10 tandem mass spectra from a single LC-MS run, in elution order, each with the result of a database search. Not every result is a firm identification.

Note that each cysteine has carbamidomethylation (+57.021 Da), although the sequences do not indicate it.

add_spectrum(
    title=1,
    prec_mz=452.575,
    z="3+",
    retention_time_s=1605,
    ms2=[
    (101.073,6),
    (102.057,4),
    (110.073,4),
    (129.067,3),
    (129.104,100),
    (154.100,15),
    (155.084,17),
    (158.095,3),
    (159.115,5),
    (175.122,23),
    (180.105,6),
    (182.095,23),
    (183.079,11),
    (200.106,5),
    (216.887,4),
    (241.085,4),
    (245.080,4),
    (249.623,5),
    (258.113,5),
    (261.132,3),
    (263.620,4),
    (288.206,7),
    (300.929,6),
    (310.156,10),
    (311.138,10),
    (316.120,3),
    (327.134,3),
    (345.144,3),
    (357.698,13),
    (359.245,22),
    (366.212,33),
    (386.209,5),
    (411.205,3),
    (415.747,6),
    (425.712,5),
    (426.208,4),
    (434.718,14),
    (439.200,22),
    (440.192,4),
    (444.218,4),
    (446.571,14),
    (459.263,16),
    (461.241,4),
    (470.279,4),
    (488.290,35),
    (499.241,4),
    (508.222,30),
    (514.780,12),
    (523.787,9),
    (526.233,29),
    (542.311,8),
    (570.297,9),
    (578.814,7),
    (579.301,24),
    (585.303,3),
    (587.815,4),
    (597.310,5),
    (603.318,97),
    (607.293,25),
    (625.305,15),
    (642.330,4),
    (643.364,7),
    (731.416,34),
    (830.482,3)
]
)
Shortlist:
  QAQE(-h2o)SVKDEAIR (likely, 75%)
  QAQES(-h2o)VKDEAIR (long shot, 15%)
Positional isomers that this scan does not fully resolve.
Species: Brochothrix thermosphacta
Ions assigned for the first candidate: 603.318 is y5+, 488.290 is y4+, 731.416 is y6+, 366.212 is y6++, 508.222 is b5-H2O+, 526.233 is b5+, 607.293 is b6-H2O+, 182.095 is b2-H2O+, 175.122 is y1+, 359.245 is y3+, 439.200 is b4+, 459.263 is y8++, 625.305 is b6+, 446.571 is parent-H2O+++, 434.718 is b8++, 357.698 is y6-NH3++, 514.780 is y9++, 183.079 is b2-NH3+, 311.138 is b3-NH3+, 310.156 is b3-H2O+, 570.297 is y10-NH3++, 288.206 is y2+, 578.814 is y10++, 415.747 is y7++, 101.073 is a1+, 597.310 is a6+, 200.106 is b2+, 386.209 is y10+++, 425.712 is b8-H2O++, 426.208 is b8-NH3++, 470.279 is y4-H2O+, 499.241 is b9++, 102.057 is immonium E, 444.218 is internal KDEA, 245.080 is internal DE, 158.095 is y1-NH3+, 316.120 is internal DEA, 411.205 is a4+, 830.482 is y7+, 585.303 is y5-H2O+, 327.134 is internal QE(-h2o)S

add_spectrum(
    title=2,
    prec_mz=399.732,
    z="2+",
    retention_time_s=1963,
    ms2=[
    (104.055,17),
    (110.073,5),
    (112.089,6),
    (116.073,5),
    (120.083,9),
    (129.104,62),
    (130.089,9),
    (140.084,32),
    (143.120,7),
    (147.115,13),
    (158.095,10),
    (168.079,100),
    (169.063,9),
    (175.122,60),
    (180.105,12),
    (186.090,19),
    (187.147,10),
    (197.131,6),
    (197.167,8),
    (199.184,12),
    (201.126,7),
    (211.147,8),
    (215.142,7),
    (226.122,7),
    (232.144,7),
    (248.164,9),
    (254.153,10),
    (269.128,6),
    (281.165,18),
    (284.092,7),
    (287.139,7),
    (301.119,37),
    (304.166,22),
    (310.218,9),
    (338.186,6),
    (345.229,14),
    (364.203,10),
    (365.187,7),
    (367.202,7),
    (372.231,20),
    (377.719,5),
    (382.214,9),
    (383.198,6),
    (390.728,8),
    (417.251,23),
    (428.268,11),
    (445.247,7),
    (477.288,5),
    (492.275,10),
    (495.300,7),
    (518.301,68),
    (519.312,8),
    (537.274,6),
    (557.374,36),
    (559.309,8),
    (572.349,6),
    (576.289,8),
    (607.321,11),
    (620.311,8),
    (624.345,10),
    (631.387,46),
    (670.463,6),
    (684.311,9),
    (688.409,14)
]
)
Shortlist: not identified

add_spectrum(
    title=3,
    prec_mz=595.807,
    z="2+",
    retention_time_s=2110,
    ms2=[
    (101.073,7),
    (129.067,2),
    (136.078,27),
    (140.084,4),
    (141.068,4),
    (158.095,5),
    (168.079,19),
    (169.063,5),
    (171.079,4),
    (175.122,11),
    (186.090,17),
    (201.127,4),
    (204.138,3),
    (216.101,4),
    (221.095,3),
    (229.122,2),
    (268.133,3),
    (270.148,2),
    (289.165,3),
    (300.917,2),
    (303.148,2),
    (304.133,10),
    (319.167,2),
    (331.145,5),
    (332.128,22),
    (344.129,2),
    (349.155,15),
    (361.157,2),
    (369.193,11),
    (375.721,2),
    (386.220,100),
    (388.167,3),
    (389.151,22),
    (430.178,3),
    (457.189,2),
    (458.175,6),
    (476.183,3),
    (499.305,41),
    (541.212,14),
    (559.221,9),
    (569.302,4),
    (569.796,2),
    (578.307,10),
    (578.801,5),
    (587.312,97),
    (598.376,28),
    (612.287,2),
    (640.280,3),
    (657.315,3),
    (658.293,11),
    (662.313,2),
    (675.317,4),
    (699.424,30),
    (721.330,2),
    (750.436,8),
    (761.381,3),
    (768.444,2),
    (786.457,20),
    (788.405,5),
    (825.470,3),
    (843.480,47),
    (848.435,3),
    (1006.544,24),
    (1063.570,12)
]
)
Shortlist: no confident match

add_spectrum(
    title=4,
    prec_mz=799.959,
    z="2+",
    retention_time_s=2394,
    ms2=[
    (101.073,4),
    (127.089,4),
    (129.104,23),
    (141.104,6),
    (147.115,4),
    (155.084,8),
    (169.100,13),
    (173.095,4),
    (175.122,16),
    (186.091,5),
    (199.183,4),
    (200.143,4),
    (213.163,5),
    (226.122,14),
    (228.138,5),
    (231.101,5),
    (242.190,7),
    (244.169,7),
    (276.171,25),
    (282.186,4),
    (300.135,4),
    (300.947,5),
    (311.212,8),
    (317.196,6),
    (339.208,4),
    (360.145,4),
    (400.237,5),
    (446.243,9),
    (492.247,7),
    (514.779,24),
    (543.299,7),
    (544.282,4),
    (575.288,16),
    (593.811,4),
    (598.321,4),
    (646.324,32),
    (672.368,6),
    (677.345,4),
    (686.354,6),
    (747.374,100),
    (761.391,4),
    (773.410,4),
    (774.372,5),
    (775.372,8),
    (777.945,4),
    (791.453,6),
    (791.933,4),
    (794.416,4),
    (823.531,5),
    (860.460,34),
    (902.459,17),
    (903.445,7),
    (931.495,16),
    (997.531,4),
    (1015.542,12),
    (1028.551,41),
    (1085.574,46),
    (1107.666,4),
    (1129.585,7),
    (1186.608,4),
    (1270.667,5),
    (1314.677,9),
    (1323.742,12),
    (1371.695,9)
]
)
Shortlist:
  QVSQKLRIAQ(deam)EAAR (likely, 65%)
  VLLTIQRPGESETR (long shot, 15%)
Another sequence also explains some of the peaks.
Ions assigned for the first candidate: 646.324 is y6+, 575.288 is y5+, 175.122 is y1+, 446.243 is y4+, 317.196 is y3+, 791.453 is parent-NH3++, 228.138 is b2+, 101.073 is a1+, 200.143 is a2+

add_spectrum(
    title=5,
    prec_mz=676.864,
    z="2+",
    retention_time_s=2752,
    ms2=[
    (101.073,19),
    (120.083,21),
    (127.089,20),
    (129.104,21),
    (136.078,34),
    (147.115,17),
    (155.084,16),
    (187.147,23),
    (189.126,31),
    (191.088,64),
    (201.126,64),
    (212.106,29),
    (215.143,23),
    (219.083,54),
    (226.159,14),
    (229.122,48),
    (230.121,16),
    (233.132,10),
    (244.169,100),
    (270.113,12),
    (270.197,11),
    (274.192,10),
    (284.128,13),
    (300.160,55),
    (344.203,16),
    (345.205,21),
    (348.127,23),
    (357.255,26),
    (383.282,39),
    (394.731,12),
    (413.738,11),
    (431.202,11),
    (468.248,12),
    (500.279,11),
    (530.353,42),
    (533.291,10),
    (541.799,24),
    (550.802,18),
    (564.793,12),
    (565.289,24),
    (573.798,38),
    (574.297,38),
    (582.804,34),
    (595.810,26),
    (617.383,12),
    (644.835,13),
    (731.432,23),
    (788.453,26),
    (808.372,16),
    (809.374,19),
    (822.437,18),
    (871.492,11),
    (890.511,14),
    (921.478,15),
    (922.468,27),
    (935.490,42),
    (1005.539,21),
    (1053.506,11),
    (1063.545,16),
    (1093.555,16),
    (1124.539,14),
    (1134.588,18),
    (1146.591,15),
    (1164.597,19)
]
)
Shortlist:
  RLLFSNGM(ox)QTLG (near certain, 99%)
Formula: C58H97N17O18S
Residues the ladder does not order: R1-L2, L11-G12
Ions assigned: 935.490 is b8+, 530.353 is b4+, 383.282 is b3+, 574.297 is b10-H2O++ 13C, 573.798 is b10-H2O++, 582.804 is b10++, 189.126 is y2+, 788.453 is b7+, 731.432 is b6+, 120.083 is immonium F, 1164.597 is b10+, 101.073 is immonium Q, 1063.545 is b9+, 1146.591 is b10-H2O+, 468.248 is b8++, 617.383 is b5+, 394.731 is b7++, 871.492 is b8-CH4SO+, 270.197 is b2+

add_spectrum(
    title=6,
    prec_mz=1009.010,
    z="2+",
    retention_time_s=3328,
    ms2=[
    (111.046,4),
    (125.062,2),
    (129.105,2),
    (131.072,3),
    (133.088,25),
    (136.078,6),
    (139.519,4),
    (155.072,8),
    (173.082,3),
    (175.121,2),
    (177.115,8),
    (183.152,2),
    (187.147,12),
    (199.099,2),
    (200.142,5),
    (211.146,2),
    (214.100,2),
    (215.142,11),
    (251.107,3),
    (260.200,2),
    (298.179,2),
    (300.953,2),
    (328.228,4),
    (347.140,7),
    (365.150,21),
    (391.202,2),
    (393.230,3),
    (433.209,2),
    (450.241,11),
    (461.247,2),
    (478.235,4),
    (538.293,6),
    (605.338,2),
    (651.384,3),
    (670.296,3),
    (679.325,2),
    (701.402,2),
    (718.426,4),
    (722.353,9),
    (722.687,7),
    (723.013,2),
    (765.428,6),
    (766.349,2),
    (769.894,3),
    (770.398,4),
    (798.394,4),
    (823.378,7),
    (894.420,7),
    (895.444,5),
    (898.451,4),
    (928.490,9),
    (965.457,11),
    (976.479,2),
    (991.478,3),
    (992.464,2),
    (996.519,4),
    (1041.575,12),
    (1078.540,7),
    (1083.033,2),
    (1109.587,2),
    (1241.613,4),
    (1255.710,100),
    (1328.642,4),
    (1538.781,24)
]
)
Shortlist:
  YSNIPLSYIAAGSGNDFAR at M+1 (near certain, 99%)
Formula: C90H134N24O29
Residues the ladder does not order: Y1-S2, P5-L6, G12-S13, G14-D16, F17-A18
Ions assigned: 1538.781 is y15+, 365.150 is b3+, 450.241 is a4+, 965.457 is y10+, 823.378 is y8+, 894.420 is y9+, 347.140 is b3-H2O+, 1078.540 is y11+, 136.078 is immonium Y, 1328.642 is y13+, 478.235 is b4+, 1241.613 is y12+, 770.398 is y15++ 13C, 769.894 is y15++, 393.230 is y3+, 251.107 is b2+, 175.121 is y1+, 461.247 is internal PLSY, 298.179 is internal PLS, 679.325 is y6+

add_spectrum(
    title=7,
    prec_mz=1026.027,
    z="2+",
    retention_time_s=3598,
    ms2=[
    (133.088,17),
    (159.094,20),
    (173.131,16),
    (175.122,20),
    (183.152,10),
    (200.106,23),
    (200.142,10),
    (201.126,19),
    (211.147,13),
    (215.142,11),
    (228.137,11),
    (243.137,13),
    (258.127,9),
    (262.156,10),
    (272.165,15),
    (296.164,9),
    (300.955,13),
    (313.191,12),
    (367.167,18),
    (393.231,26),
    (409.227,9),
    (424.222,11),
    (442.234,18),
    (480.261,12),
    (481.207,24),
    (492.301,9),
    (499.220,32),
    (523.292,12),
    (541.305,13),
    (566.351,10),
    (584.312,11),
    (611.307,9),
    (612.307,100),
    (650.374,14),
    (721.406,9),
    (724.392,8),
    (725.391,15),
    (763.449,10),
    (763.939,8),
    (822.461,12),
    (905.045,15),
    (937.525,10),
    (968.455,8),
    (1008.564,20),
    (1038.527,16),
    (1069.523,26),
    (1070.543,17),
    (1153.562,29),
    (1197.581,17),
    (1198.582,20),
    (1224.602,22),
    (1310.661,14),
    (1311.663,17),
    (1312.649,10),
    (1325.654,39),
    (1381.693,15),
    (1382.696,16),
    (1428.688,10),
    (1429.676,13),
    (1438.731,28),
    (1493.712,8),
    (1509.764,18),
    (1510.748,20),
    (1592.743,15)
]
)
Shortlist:
  EIAQVQ(deam)ALQTDELMAFSR (very likely, 85%)
  EIAQVQALQTDELMAFSR at M+1 (long shot, 10%)
The 1 Da shift has two readings: isotope or deamidation.
Formula: C88H143N23O31S
Species: Brochothrix thermosphacta
Residues the ladder does not order: E1-I2, A3-Q4, D11-E12
Ions assigned for the first candidate: 1069.523 is y9+, 175.122 is y1+, 1510.748 is y13+, 1198.582 is y10+ 13C, 442.234 is b4+, 1311.663 is y11+ 13C, 1197.581 is y10+, 1382.696 is y12+ 13C, 1381.693 is y12+, 1310.661 is y11+, 541.305 is b5+, 243.137 is b2+, 480.261 is y4+, 313.191 is internal IAQ, 523.292 is b5-H2O+, 215.142 is a2+, 424.222 is b4-H2O+, 262.156 is y2+, 611.307 is y5+, 409.227 is y3+, 296.164 is b3-H2O+, 968.455 is y8+, 1493.712 is y13-NH3+, 724.392 is y6+

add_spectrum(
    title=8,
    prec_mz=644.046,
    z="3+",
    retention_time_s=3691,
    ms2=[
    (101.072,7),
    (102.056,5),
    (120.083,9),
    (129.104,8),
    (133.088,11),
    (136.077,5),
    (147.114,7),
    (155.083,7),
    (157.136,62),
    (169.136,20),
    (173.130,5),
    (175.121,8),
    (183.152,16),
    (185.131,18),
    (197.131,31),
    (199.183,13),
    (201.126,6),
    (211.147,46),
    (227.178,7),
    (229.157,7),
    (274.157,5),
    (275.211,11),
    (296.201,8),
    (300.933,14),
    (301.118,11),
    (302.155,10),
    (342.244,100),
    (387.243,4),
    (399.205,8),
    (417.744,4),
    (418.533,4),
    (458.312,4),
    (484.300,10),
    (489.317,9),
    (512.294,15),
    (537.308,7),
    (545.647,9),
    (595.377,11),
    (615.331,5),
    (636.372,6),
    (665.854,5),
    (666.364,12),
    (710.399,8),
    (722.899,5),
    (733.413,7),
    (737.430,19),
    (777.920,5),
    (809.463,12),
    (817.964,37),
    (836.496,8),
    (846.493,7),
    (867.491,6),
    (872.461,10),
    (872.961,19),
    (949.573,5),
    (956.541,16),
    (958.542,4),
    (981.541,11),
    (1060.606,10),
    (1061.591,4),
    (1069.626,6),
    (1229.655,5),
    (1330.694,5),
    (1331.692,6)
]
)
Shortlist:
  VPVPTGSLTELVTVFDKK (likely, 75%)
Ions assigned: 817.964 is y15++, 197.131 is b2+, 169.136 is a2+, 737.430 is y6+, 809.463 is y15-NH3++, 275.211 is y2+, 981.541 is b10+, 1060.606 is y9-H2O+, 120.083 is immonium F, 545.647 is y15+++, 296.201 is b3+, 836.496 is y7+, 710.399 is y13-NH3++, 129.104 is y1-H2O+, 147.114 is y1+, 537.308 is y4+, 636.372 is y5+, 867.491 is y16++, 102.056 is immonium E, 949.573 is y8+, 1061.591 is y9-NH3+

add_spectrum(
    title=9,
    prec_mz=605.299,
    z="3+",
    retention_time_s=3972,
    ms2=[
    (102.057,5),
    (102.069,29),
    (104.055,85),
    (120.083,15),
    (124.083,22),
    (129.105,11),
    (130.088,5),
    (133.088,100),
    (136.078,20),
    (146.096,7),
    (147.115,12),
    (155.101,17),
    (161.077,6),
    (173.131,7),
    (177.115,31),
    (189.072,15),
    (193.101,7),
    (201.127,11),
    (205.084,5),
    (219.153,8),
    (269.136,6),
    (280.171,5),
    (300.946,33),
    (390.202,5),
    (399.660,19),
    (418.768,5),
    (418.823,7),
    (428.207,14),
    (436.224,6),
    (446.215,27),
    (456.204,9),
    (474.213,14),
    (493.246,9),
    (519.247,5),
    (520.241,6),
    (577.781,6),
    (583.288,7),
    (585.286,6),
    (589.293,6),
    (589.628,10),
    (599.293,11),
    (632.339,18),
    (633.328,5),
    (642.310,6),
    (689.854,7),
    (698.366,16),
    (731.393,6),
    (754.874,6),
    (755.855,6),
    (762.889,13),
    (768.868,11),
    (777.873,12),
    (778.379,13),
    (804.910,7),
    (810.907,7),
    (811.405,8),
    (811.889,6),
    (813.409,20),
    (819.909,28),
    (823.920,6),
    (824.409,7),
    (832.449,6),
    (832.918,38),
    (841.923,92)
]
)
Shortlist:
  MGTELLDALTVLENEK plus a calcium ion in place of two protons (+37.947 Da), site not determined (very likely, 90%)
Species: Brochothrix thermosphacta
Ions assigned: 841.923 is y15++, 104.055 is immonium M, 832.918 is y15-H2O++, 813.409 is y14++, 632.339 is y5+, 698.366 is y12++, 189.072 is b2+, 762.889 is y13++, 147.115 is y1+, 129.105 is y1-H2O+, 599.293 is parent-H2O+++, 804.910 is y14-NH3++, 689.854 is y12-NH3++, 585.286 is y10++, 161.077 is a2+, 731.393 is y6+, 832.449 is y7+, 130.088 is y1-NH3+, 102.057 is immonium E, 390.202 is y3+, 519.247 is y4+

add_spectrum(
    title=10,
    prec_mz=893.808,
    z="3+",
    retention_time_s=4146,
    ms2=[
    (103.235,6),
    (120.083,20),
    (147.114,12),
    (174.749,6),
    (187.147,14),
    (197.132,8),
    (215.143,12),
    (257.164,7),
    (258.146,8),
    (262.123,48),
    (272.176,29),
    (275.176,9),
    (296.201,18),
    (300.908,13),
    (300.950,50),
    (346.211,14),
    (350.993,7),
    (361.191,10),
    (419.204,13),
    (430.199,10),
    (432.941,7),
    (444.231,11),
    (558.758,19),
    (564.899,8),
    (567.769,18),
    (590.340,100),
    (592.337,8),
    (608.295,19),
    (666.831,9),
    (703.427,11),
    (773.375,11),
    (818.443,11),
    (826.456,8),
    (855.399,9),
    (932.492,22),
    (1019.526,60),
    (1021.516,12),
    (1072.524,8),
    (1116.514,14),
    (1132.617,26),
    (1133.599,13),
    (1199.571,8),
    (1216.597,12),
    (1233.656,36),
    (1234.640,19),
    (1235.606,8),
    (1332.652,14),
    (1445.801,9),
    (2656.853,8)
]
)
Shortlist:
  FNVDGGSLENTVVLTISNDLPFAQK at M+1 (near certain, 99%)
Formula: C119H188N30O40
Species: Brochothrix thermosphacta
Residues the ladder does not order: F1-N2, D4-V12, P21-F22
Ions assigned: 590.340 is y5+, 1019.526 is y9+, 262.123 is b2+, 1233.656 is y11+, 1132.617 is y10+, 932.492 is y8+, 120.083 is immonium F, 1332.652 is b13+, 346.211 is y3+, 187.147 is internal LT-CO, 1116.514 is b11-H2O+, 215.143 is internal LT, 147.114 is y1+, 703.427 is y6+, 818.443 is y7+, 444.231 is internal PFAQ, 361.191 is b3+, 430.199 is internal ISND, 1445.801 is y13+, 275.176 is y2+, 197.132 is internal LT-H2O, 258.146 is y2-NH3+, 257.164 is y2-H2O+

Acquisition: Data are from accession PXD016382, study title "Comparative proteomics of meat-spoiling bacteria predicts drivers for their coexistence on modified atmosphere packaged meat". Sample conditions: material: bacterial cells; medium: meat simulation medium; time: exponential growth phase. enzyme=trypsin. Measured on Q Exactive HF-X (HCD).